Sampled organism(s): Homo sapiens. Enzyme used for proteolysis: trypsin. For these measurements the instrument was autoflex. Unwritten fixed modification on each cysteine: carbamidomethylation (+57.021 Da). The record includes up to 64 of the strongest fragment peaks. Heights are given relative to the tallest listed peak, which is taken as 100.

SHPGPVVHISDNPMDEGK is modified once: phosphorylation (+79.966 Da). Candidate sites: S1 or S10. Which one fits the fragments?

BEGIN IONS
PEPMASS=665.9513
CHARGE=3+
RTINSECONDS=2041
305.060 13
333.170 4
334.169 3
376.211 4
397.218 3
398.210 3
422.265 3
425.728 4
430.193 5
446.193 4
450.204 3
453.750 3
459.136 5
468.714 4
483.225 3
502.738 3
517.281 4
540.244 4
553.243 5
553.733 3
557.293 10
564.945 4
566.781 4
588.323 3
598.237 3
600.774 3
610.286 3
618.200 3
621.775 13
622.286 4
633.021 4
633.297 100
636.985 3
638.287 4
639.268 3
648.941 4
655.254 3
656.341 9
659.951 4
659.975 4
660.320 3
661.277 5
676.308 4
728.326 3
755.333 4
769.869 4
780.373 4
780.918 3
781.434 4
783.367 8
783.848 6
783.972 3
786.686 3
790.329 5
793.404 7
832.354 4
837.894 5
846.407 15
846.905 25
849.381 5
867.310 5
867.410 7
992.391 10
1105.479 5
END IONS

site: S1 | peptide: S(+79.97)HPGPVVHISDNPMDEGK. It is S1, and not S10, that fits b2 at 305.060, y11(2+) at 621.775 and y16(2+) at 846.407.

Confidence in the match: 0.99
Annotation: 333.170 is y3 | 676.308 is y6 | 790.329 is y7 | 992.391 is y9 | 1105.479 is y10 | 553.243 is y10(2+) | 621.775 is y11(2+) | 846.407 is y16(2+) | 305.060 is b2 | 459.136 is b4 | 655.254 is b6 | 446.193 is b8(2+) | 502.738 is b9(2+) | 832.354 is b15(2+) | 430.193 is y4-18 | 837.894 is y16-17(2+) | 557.293 is b6-98 | 656.341 is b7-98 | 793.404 is b8-98 | 453.750 is b9-98(2+) | 660.320 is b13-98(2+) | 783.367 is b15-98(2+) | 633.297 is p-98(3+) | 659.951 is p-18(3+) | 846.905 is y16(2+) 13C